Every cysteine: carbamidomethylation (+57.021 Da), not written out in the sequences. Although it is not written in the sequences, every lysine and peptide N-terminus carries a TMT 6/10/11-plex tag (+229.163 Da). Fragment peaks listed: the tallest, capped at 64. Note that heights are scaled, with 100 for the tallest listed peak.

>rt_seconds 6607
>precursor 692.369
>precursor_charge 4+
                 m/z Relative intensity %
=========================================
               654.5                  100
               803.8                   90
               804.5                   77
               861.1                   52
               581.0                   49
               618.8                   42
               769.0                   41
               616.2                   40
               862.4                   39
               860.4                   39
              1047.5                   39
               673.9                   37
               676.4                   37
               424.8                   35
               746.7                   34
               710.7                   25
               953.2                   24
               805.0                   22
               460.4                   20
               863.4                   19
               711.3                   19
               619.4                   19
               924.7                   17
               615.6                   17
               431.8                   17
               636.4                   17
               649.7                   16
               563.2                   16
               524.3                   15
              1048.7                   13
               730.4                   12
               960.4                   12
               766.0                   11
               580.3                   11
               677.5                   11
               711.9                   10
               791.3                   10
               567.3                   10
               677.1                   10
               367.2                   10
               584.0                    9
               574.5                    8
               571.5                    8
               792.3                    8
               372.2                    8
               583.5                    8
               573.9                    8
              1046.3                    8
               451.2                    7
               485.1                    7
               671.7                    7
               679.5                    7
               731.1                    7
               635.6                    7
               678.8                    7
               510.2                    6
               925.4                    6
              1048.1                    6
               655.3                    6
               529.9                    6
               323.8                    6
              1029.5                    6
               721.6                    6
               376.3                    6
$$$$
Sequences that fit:
1. GEFIN(+0.98)AGQIDALAAM(+15.99)VADSNKR 98%
Mods: deamidation on N5 and oxidation on M15
Formula: C113[13C]8H198N30[15N]2O39S
Bonds covered: 14 of 21
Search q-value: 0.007
Stretches of unproven order: G1-F3, G7-Q8, M15-A17, N20-R22
Peak labels: 323.8 y3²⁺; 367.2 y4²⁺; 424.8 y5²⁺; 583.5 y8²⁺; 618.8 y9²⁺; 654.5 y10²⁺; 710.7 y11²⁺; 746.7 y12²⁺; 803.8 y13²⁺; 860.4 y14²⁺; 953.2 y16²⁺; 1046.3 y18²⁺; 563.2 b3; 676.4 b4; 791.3 b5; 862.4 b6; 1047.5 b8; 673.9 b11²⁺; 730.4 b12²⁺; 766.0 b13²⁺; 960.4 b17²⁺; 1029.5 b8-H2O; 721.6 b12-H2O²⁺; 460.4 y6²⁺ or b7²⁺; 924.7 y15²⁺ or b16²⁺; 863.4 b6 M+1

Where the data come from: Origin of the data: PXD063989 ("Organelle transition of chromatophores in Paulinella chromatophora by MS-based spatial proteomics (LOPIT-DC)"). The sample derives from Paulinella chromatophora. Sample conditions: material: cells; channels: 10 differential centrifugation fractions plus whole cell lysate. The sample was digested using trypsin. Spectra from Orbitrap Fusion Lumos, fragmentation method CID. MS2 resolution: low (0.5 m/z tolerance).